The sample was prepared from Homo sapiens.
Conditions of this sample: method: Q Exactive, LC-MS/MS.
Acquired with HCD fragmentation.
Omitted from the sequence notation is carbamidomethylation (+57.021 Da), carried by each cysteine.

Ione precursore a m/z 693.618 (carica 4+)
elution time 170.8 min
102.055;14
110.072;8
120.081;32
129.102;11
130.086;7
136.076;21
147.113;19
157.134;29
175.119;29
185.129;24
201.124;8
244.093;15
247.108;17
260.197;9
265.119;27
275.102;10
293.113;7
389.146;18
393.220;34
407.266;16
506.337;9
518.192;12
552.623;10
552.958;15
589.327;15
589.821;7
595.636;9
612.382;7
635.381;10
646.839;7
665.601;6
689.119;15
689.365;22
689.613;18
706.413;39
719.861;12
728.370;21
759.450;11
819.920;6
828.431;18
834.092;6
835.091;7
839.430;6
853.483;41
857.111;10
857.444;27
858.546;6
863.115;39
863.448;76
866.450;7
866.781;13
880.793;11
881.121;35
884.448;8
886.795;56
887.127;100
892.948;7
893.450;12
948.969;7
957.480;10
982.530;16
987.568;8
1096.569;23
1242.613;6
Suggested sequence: IAASRIFVEESIYDEFVRRSVER [0.99]
Elemental formula: C123H195N35O38 | Monoisotopic mass: 2770.4402 Da | Intensity explained: 62% | From protein: Aldehyde dehydrogenase 1A1 (ALDH1A1, P00352) | Protein positions: 304-326 | Species: Homo sapiens | Neutral mass: 2770.443 Da
Marked peaks: 102.06 imm. E | 120.08 imm. F | 136.08 imm. Y | 157.13 a2 | 175.12 y1 | 185.13 b2 | 201.12 internal SI | 393.22 y9³⁺ | 552.62 y13³⁺ | 552.96 y13³⁺ iso1 | 589.33 y9²⁺ | 595.64 y14³⁺ | 612.38 b6 | 646.84 y10²⁺ | 689.12 precursor-H2O⁴⁺ | 689.37 precursor-NH3⁴⁺ | 689.61 precursor-NH3⁴⁺ iso1 | 719.86 y11-NH3²⁺ | 728.37 y11²⁺ | 759.45 b7 | 819.92 y13-NH3²⁺ | 828.43 y13²⁺ | 839.43 y20³⁺ | 863.12 y21³⁺ | 863.45 y21³⁺ iso1 | 866.45 b22³⁺ | 866.78 b22³⁺ iso1 | 886.80 y22³⁺ | 887.13 y22³⁺ iso1 | 892.95 y14²⁺ | 893.45 y14²⁺ iso1 | 948.97 y15-NH3²⁺ | 957.48 y15²⁺ | 987.57 b9